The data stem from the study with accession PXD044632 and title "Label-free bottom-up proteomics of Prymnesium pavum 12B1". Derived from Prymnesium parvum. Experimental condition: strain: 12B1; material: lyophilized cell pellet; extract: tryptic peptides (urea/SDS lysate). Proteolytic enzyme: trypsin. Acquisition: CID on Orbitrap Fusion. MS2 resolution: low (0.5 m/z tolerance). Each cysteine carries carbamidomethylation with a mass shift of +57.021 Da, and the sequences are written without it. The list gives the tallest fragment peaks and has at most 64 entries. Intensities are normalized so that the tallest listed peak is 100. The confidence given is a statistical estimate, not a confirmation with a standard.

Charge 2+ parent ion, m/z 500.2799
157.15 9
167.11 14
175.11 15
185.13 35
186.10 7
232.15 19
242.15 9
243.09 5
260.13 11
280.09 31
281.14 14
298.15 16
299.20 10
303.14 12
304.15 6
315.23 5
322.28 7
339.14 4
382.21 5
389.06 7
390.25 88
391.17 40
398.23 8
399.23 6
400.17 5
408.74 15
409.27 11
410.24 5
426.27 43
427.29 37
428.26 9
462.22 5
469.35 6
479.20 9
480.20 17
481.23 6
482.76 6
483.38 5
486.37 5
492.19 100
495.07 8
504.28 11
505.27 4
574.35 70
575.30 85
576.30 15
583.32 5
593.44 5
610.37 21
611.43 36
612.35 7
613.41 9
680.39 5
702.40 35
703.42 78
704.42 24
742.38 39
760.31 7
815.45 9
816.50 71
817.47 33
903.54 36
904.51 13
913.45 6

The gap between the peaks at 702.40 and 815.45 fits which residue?
Taking the difference yields 113.05, in agreement with leucine or isoleucine (L/I), residue mass 113.08.

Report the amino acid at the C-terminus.
Arginine, R.

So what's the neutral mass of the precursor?
By the relation M = (m/z − 1.00728) × 2, M is 998.545 Da.

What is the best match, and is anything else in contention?
PSLQALSQR
Posterior probability: 99%

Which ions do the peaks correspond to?
157.15 a2+ or y1-H2O+
167.11 b2-H2O+
175.11 y1+
185.13 b2+
280.09 b3-H2O+
298.15 b3+
303.14 y2+
390.25 y3+
398.23 a4+
409.27 b4-NH3+
426.27 b4+
469.35 a5+
479.20 b5-H2O+
480.20 b5-NH3+
481.23 b5-NH3+ iso1
486.37 y4-NH3+
574.35 y5+
593.44 b6-NH3+
610.37 b6+
680.39 b7-NH3+
702.40 y6+
815.45 y7+

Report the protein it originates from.
ATP synthase subunit gamma (AB1Y20_003117, A0AB34JB12), residues 2 to 10.

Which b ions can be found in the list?
b2, b3, b4 and b6.

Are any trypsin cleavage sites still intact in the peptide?
No.

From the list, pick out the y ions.
y1, y2, y3, y5, y6 and y7.